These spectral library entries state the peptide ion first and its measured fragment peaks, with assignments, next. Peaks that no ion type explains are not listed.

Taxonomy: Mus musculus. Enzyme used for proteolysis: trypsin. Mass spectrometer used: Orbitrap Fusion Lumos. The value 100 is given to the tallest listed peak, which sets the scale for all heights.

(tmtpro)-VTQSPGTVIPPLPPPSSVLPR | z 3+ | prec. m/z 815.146
	{175.119, 6} (y1)
	{183.149, 5} (internal IP-CO)
	{195.112, 5} (internal PP)
	{211.144, 5} (internal IP)
	{238.118, 17} (internal PGT-H2O)
	{256.128, 5} (internal PGT)
	{305.214, 14} (intact tag)
	{308.195, 9} (internal IPP)
	{376.288, 6} (a1)
	{404.282, 23} (b1)
	{505.329, 9} (b2)
	{633.388, 21} (b3)
	{692.425, 5} (a4)
	{702.409, 9} (b4-H2O)
	{720.420, 48} (b4)
	{755.440, 14} (y7)
	{852.493, 33} (y8)
	{932.520, 6} (y9-NH3)
	{949.545, 67} (y9)
	{957.530, 19} (b7-H2O)
	{975.542, 15} (b7)
	{1056.599, 8} (b8-H2O)
	{1062.629, 7} (y10)
	{1074.610, 11} (b8)
	{1159.682, 18} (y11)
	{1187.693, 7} (b9)
	{1239.711, 6} (y12-NH3)
	{1256.734, 100} (y12)
Probability: 99%

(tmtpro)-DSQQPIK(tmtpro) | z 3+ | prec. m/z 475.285
	{305.214, 68} (intact tag)
	{420.241, 35} (b1)
	{451.320, 100} (y1)
	{507.273, 23} (b2)
	{564.404, 18} (y2)
	{607.338, 12} (a3)
	{635.332, 17} (b3)
	{661.457, 20} (y3)
Probability: 98%